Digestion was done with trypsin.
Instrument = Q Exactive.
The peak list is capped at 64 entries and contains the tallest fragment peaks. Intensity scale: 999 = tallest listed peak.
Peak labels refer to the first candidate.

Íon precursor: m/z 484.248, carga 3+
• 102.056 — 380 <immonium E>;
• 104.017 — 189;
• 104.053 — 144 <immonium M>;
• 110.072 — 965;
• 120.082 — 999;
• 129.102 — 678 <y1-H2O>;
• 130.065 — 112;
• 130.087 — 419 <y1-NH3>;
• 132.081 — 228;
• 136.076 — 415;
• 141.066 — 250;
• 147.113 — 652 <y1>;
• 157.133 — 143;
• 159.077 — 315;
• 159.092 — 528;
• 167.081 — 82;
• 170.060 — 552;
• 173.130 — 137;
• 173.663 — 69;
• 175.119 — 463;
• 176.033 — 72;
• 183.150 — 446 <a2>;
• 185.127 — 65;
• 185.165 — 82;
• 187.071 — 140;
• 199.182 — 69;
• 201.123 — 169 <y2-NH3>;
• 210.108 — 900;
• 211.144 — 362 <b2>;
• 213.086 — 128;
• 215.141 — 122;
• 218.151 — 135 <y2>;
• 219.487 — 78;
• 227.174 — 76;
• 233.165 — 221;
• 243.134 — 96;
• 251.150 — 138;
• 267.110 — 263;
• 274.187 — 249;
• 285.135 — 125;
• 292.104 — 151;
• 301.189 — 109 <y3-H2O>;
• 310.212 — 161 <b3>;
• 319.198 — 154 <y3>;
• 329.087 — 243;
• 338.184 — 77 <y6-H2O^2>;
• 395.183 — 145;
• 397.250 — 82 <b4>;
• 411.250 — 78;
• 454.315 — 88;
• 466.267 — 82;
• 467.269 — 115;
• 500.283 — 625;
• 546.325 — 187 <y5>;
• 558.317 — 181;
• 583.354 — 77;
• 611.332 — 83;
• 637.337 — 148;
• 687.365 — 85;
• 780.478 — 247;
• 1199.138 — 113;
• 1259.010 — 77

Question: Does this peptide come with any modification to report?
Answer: Yes. On the peptide: oxidation on M8.

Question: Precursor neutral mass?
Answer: With 1.00728 as the proton mass, (m/z − 1.00728) × 3 = 1449.722 Da.

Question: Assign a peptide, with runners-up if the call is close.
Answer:
1) PLVSMTEM[Oxidation]LNTAK	90%
2) PLVSM[Oxidation]TEMLNTAK	10%

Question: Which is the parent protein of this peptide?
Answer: Probable fructose-bisphosphate aldolase (fbaA, P13243), residues 2 to 14.

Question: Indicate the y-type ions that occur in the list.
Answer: y1, y2, y3 and y5.

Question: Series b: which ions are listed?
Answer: b2, b3 and b4.

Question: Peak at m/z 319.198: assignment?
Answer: You are looking at y3 at m/z 319.198, which corresponds to the last 3 residues (TAK), charge 1+.